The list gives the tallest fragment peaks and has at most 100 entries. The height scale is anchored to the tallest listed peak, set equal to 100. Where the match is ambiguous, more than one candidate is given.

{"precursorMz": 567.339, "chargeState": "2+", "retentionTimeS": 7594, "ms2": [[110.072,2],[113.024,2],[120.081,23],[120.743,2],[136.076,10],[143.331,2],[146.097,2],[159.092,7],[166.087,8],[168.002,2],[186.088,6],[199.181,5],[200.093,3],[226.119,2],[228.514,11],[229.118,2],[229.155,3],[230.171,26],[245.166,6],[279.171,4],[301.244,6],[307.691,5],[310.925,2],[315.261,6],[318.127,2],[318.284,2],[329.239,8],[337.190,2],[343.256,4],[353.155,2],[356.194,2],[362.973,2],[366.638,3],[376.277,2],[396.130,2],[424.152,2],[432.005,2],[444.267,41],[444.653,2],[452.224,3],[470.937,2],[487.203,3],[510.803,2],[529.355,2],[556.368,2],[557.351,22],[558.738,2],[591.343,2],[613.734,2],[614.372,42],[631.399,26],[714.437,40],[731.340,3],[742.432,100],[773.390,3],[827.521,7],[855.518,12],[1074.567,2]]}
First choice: [+229.1629]-VDIGQIIF
Conf.: almost certain, 99%
Chemical formula: C51[13C]4H89N10[15N]O14 | Share of listed intensity explained: 70% | Bonds covered: 7 of 7 | Organism: Saccharomyces cerevisiae | Precursor neutral mass: 1132.663 Da
Assignments: 742.432: b5, 614.372: b4, 444.267: b2, 714.437: a5, 230.171: intact tag, 120.081: immonium F, 557.351: b3, 855.518: b6, 166.087: y1, 329.239: b1, 827.521: a6, 301.244: a1, 186.088: int GQ, 279.171: y2, 529.355: a3, 229.118: int DI

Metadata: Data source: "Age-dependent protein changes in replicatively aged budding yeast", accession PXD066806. Sample source (organism): Saccharomyces cerevisiae. The sample: strain: BY4743 (diploid); material: isolated nuclei. Peptides were produced with trypsin as the protease. Measured on Q Exactive.